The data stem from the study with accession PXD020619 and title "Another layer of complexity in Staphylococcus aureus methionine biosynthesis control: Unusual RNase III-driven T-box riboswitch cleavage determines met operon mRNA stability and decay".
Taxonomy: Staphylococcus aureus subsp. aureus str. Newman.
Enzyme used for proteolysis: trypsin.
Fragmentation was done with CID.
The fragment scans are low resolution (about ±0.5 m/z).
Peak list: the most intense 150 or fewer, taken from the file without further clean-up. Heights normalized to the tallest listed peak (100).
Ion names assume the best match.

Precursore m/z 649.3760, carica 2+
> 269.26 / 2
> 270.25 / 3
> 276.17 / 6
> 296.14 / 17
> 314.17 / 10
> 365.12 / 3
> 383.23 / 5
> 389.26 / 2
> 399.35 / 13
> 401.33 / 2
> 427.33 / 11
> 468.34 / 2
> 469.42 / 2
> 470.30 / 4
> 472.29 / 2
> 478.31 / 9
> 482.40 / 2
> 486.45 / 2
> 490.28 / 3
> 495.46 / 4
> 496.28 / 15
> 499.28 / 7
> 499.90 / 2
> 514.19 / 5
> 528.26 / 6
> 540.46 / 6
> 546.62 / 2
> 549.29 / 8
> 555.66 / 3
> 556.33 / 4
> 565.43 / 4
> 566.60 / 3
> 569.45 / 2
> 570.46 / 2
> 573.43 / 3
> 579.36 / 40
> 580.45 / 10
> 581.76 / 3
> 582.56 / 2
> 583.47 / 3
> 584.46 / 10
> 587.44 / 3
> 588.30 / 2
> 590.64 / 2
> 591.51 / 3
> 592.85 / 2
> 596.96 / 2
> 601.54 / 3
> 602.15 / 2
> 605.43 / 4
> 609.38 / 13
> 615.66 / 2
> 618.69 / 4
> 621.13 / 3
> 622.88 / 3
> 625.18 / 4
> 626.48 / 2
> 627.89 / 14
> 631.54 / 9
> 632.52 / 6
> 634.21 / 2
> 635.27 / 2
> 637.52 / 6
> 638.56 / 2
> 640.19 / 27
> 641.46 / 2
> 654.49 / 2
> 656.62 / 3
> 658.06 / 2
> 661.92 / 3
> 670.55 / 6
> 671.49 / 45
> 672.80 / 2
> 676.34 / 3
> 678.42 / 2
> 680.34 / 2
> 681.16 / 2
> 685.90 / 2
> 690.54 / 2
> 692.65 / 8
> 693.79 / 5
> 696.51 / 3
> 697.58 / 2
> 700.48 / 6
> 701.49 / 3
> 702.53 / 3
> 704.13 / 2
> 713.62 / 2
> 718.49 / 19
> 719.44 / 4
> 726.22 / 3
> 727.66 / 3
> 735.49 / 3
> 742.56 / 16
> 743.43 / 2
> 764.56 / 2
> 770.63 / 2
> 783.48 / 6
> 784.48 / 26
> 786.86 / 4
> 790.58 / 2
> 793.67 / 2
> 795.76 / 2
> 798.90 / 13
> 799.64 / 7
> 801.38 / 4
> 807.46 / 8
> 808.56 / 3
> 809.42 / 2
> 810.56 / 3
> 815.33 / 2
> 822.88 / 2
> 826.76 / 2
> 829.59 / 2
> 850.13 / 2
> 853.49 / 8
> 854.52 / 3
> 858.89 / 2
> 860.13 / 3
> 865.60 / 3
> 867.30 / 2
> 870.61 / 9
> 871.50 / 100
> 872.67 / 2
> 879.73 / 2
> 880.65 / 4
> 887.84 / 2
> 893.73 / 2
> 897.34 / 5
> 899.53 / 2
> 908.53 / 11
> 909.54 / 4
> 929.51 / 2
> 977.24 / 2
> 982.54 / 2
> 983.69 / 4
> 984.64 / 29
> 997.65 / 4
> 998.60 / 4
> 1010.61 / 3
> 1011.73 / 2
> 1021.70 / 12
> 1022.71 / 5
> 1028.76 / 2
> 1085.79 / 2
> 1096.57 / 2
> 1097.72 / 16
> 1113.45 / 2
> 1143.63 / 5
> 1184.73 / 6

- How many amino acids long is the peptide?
  Residues: 12.

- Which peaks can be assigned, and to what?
  270.25: y(2) +DK(+8.01) | 470.30: y(4) +TV | 584.46: y(5) +N | 671.49: y(6) +S | 784.48: y(7) +I | 871.50: y(8) +S | 984.64: y(9) +I | 1097.72: y(10) +L | 1184.73: y(11) +S | 314.17: b(3) +ISL | 427.33: b(4) +I | 1143.63: b(11) | 853.49: y(8)-18 | 296.14: b(3)-18 | 496.28: b(5)-18 | 696.51: b(7)-18 | 810.56: b(8)-18 | 399.35: a(4) | 486.45: a(5) | 872.67: y(8) M+1

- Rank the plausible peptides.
  ISLISISNTVDK(+8.01) - 99%

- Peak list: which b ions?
  b3, b4 and b11.

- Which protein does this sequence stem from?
  Proline dipeptidase (NWMN_1434, A0A0H3KCW8), residues 111 to 122.

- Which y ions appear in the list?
  y2, y4, y5, y6, y7, y8, y9, y10 and y11.

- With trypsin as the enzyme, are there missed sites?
  Zero missed sites.